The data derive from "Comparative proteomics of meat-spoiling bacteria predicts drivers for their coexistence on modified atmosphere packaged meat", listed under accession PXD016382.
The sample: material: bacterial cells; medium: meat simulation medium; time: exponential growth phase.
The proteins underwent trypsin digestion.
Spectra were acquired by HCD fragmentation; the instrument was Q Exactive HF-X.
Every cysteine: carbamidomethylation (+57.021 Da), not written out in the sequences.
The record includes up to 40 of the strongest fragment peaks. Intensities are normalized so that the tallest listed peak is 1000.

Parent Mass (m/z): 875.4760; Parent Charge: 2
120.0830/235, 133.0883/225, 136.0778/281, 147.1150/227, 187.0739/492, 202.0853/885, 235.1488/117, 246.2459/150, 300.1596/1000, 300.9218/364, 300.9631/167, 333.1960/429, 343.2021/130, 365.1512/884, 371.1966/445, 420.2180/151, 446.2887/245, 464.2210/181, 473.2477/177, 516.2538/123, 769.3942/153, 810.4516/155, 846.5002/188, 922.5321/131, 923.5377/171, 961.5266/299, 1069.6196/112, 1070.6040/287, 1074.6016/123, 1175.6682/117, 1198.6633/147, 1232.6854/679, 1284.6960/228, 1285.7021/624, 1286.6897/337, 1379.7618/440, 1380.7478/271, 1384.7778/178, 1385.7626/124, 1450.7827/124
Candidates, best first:
1. GELAFGTIDTWLIWK - 99%
Mods: none | Molecular formula: C85H124N18O22 | Theoretical neutral mass: 1748.9138 Da | Precursor error: +13.5 ppm | Intensity explained: 43% | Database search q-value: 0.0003 | Protein match: Glycerol kinase (glpK, A0A1D2L4W1) | Taxon: Brochothrix thermosphacta | Neutral mass: 1748.937 Da
Annotated peaks: 120.0830 is Imm-F, 147.1150 is y1, 187.0739 is b2, 300.1596 is b3, 333.1960 is y2, 343.2021 is a4, 371.1966 is b4, 516.2538 is int. IDTW, 846.5002 is y6, 961.5266 is y7, 1074.6016 is y8, 1175.6682 is y9, 1232.6854 is y10, 1379.7618 is y11, 1450.7827 is y12